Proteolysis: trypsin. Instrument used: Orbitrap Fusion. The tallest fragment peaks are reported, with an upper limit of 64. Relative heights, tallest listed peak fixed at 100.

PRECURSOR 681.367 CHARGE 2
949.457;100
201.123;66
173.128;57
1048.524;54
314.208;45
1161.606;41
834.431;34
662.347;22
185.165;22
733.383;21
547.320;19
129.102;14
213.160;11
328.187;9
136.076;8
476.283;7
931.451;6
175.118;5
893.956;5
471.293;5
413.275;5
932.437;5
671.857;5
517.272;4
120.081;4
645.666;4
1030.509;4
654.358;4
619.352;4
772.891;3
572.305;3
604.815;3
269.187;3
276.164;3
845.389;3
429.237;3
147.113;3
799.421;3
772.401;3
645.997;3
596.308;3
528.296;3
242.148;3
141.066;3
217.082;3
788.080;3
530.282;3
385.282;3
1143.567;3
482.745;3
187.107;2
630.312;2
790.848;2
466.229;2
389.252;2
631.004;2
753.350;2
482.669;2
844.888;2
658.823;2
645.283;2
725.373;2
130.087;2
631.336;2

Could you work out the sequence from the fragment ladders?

Taking the precursor at m/z 681.367 with its charge of 2+, we get a neutral mass of 1360.719 Da.

For the y series, read from the C-terminus and start from water plus a proton (19.018):
y1 175.118: +156.100 = R
y2 276.164: +101.046 = T
y3 389.252: +113.088 = L/I
y4 476.283: +87.031 = S
y5 547.320: +71.037 = A
y6 662.347: +115.027 = D
y7 733.383: +71.036 = A
y8 834.431: +101.048 = T
y9 949.457: +115.026 = D
y10 1048.524: +99.067 = V
y11 1161.606: +113.082 = L/I
Subtracting the last y ion from MH+: 200.12 = tentatively L/I + S, or T + V, order unknown

Start at 1.007 (a proton) and follow the b series from the N-terminus:
b2 201.123: +200.116 = tentatively L/I + S, or T + V, order unknown
b3 314.208: +113.085 = L/I
b4 413.275: +99.067 = V

These steps get as far as <gap 200.116>LVDTADASLTR, leaving the gaps open. Leu and Ile weigh the same, so both are written L.

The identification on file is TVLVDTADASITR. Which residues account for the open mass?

Gap 200.116 -> TV (200.116)
Total: 1360.720 Da calculated, 1360.719 Da from the precursor.

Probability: 0.99
Peak annotations: 175.12 y1, 276.16 y2, 389.25 y3, 476.28 y4, 547.32 y5, 662.35 y6, 733.38 y7, 834.43 y8, 949.46 y9, 1048.52 y10, 1161.61 y11, 201.12 b2, 314.21 b3, 413.28 b4, 931.45 y9-H2O, 932.44 y9-NH3, 466.23 y9-H2O(2+), 1030.51 y10-H2O, 572.31 y11-H2O(2+), 173.13 a2, 385.28 a4, 185.17 int. VL-CO, 213.16 int. VL, 217.08 int. DT, 328.19 int. LVD, 429.24 int. LVDT